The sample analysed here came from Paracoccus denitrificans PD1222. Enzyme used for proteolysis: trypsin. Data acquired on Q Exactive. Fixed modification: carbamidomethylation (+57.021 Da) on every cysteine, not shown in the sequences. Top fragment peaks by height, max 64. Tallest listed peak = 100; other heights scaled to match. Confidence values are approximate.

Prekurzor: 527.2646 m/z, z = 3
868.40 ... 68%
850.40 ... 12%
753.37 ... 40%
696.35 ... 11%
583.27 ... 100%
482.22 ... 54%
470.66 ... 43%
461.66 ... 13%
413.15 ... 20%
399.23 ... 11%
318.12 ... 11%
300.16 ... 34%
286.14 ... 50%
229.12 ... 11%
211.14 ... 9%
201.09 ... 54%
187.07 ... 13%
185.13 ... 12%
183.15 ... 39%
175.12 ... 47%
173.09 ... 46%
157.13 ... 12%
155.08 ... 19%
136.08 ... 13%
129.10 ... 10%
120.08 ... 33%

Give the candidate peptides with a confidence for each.
AEVDALIDGLTFCR, 99%

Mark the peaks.
y4 583.27; y7 868.40; y3 482.22; b2 201.09; internal VDA 286.14; y1 175.12; a2 173.09; y6 753.37; b3 300.16; immonium F 120.08; internal DA 187.07; y7-H2O 850.40; internal AL-CO 157.13; internal AL 185.13; internal EV 229.12; internal VDAL 399.23; y5 696.35; y2-NH3 318.12

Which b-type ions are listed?
b2 and b3.

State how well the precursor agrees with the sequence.
The expected m/z is 527.2643, making the error +0.5 ppm.